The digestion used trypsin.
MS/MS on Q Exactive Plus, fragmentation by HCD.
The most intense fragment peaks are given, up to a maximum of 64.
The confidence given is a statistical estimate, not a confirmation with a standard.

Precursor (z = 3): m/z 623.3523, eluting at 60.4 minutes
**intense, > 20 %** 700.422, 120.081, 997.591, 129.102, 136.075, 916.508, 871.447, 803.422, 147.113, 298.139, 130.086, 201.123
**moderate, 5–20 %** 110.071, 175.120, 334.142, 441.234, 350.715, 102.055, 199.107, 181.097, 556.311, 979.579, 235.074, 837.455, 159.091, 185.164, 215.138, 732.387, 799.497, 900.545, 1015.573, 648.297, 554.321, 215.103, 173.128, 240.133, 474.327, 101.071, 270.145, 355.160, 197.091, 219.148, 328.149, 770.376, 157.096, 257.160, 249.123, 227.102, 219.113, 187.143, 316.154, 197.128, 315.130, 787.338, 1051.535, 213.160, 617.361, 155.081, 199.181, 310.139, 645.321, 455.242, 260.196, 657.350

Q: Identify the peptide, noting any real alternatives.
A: [+42.0106]-ATTGEQKLPTVPETLLK [very high]

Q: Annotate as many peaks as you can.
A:
* 147.113 = y1
* 260.196 = y2
* 187.143 = y3++
* 474.327 = y4
* 700.422 = y6
* 350.715 = y6++
* 799.497 = y7
* 900.545 = y8
* 997.591 = y9
* 215.103 = b2
* 316.154 = b3
* 871.447 = b8
* 129.102 = y1-H2O
* 130.086 = y1-NH3
* 979.579 = y9-H2O
* 197.091 = b2-H2O
* 298.139 = b3-H2O
* 355.160 = b4-H2O
* 1051.535 = b10-H2O
* 310.139 = internal PET-H2O
* 315.130 = internal GEQ
* 328.149 = internal PET
* 441.234 = internal PETL
* 554.321 = internal PETLL
* 101.071 = immonium Q
* 102.055 = immonium E